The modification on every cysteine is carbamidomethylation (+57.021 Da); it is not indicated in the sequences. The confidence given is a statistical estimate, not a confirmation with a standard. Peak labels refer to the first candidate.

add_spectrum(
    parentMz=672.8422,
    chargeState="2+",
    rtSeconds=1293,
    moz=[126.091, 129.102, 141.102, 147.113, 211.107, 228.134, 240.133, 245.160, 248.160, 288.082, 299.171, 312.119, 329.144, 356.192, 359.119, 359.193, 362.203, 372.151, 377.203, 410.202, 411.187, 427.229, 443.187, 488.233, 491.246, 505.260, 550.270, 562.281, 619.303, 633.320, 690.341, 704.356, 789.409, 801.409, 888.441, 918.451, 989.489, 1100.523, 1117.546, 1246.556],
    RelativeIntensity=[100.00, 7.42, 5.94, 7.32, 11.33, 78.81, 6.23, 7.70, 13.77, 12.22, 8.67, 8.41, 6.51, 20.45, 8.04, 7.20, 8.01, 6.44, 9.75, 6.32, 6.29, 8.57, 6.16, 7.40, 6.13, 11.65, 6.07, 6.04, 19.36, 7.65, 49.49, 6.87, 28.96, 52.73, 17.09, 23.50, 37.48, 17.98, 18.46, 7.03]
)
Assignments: y1 +K (147.113); y2 +T (248.160); y3 +E (377.203); y4 +Q (505.260); y5 +N (619.303); y6 +A (690.341); y7 +V (789.409); y8 +E (918.451); y9 +A (989.489); y10 +Q (1117.546); b2 +(+42.01)-GK (228.134); b3 +Q (356.192); b4 +A (427.229); y1-H2O (129.102); y3-H2O (359.193); y4-NH3 (488.233); y10-NH3 (1100.523); y10-H2O++ (550.270); b2-NH3 (211.107); b4-NH3 (410.202); int. QAE (329.144); int. NQE (372.151); int. ANQE (443.187)
Ranked matches:
1. (+42.01)-GKQAEVANQETK: good, 95%
Modified residues: acetylation on the N-terminus
Calculated mass: 1343.6681 Da
Mass error: +1.3 ppm
Backbone bonds with an ion: 10 of 11
Residues the ladder does not order: G1-K2

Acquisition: The material is from Homo sapiens. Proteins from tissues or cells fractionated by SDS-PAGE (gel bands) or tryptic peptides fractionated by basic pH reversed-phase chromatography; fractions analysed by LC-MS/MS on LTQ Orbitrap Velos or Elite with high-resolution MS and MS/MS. Sample conditions: clinical group: histologically normal; time: adult; material: B cells; extract: basic reversed-phase peptide fractionation; method: basic reversed-phase fractionation, LTQ Orbitrap Elite; fraction: 09. The protein sample was treated with trypsin for digestion. Fragmentation was done with HCD.